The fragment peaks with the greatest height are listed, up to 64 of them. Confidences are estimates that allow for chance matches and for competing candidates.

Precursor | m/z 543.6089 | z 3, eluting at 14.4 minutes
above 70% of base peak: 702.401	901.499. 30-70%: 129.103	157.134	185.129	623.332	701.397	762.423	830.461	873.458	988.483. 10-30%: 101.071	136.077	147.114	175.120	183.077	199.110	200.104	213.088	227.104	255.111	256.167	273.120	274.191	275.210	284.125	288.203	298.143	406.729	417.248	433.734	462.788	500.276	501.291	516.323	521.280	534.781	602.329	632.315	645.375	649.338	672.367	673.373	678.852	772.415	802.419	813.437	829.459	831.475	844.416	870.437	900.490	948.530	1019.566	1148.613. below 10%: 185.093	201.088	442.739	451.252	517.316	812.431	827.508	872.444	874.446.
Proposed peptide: ANSQ(-nh3)PEASVLQMDKK
Certainty: very likely, 90%
Modifications: ammonia loss on Q4; Calculated mass: 1627.7876 Da; Precursor mass error: +10.6 ppm; Backbone bonds with an ion: 10 of 14; From protein: Sulfite reductase (NADPH) (DEACI_1836, A0A8S0VWS6); Location: 73-87; Neutral mass: 1627.805 Da
Ions assigned: 623.332 [y11^2], 129.103 [y1-H2O], 762.423 [y6], 649.338 [y5], 273.120 [b3], 1019.566 [y9], 521.280 [y4], 275.210 [y2], 101.071 [imm(Q)], 255.111 [b3-H2O], 147.114 [y1], 678.852 [y12^2], 948.530 [y8], 632.315 [y5-NH3], 1148.613 [y10]

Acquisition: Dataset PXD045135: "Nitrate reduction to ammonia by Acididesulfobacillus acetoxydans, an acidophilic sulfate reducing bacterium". The specimen is from Acididesulfobacillus acetoxydans. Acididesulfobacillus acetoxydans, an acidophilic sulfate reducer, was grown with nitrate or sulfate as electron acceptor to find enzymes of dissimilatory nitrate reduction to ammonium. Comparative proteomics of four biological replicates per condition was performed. The sample: strain: DSM 29876; material: cells; medium: anoxic basal medium with glycerol and yeast extract; time: mid-exponential phase; treatment: nitrate as electron acceptor (20 mM nitrate). Enzyme: trypsin. Fragmentation was carried out by HCD, with Orbitrap Exploris 480 as the instrument.